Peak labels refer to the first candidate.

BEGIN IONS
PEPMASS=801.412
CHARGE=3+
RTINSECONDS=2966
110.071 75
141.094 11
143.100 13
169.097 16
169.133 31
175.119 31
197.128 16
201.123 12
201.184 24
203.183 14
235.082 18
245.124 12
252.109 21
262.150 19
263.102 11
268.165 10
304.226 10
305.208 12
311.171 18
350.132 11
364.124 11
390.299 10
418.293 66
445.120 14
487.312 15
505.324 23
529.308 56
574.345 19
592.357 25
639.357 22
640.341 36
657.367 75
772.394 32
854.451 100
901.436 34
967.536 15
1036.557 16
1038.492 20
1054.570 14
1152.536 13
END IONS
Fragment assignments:
110.071	imm. H
169.097	internal-PA
169.133	internal-PV-CO
175.119	y1
197.128	internal-PV
201.123	internal-LS
245.124	y2-NH3
252.109	internal-NH
262.150	y2
263.102	internal-FD
268.165	internal-PAV
305.208	cleaved tag
311.171	internal-PVN
350.132	internal-SFD
390.299	a1
418.293	b1
487.312	b2-H2O
505.324	b2
529.308	y5
574.345	b3-H2O
592.357	b3
639.357	y6-H2O
640.341	y6-NH3
657.367	y6
772.394	y7
854.451	b5
901.436	y8
967.536	b6
1036.557	b7-H2O
1038.492	y9
1054.570	b7
1152.536	y10
Candidates:
#1 (itraq8)-LSSFDLSPVNHEDQPAVSR | 0.99
Molecular formula: C97[13C]7H164N29[15N]O35
Bond coverage: 14 of 18
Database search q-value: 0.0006
Precursor neutral mass: 2401.214 Da
Order taken from the database: F4-D5, P8-V9, P15-V17

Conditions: Organism(s): Rattus rattus. Sample conditions: material: INS-1E insulinoma cells; strain: INS-1E. The enzyme used for digestion was trypsin. Instrument: LTQ Orbitrap Velos, HCD.